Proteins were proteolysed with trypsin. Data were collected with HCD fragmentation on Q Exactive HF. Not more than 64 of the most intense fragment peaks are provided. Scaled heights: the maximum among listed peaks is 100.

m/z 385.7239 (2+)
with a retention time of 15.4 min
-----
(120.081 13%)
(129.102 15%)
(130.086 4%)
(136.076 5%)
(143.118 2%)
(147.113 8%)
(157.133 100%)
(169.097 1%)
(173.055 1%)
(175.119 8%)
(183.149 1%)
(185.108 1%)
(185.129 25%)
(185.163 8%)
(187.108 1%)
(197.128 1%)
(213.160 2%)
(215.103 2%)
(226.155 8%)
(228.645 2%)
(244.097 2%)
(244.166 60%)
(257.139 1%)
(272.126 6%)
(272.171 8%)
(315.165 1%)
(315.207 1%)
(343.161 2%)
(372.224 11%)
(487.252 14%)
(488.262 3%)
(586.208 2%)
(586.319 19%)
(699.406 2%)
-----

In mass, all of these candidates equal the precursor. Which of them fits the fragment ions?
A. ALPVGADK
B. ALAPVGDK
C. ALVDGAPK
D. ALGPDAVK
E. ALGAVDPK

The answer is ALVDGAPK, option C. For the b and y ions, the match counts are 4 for A, 4 for B, 8 for C, 4 for D and 5 for E.

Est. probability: 0.99
Interpreted peaks:
y1: 147.11
y2: 244.17
y3: 315.21
y4: 372.22
y5: 487.25
y6: 586.32
y7: 699.41
b2: 185.13
y1-H2O: 129.10
y1-NH3: 130.09
y2-H2O: 226.16
a2: 157.13
internal AP: 169.10
internal DG: 173.06
internal LV-CO: 185.16
internal VD-CO: 187.11
internal LV: 213.16
internal VD: 215.10
internal VDG: 272.13
internal VDGA: 343.16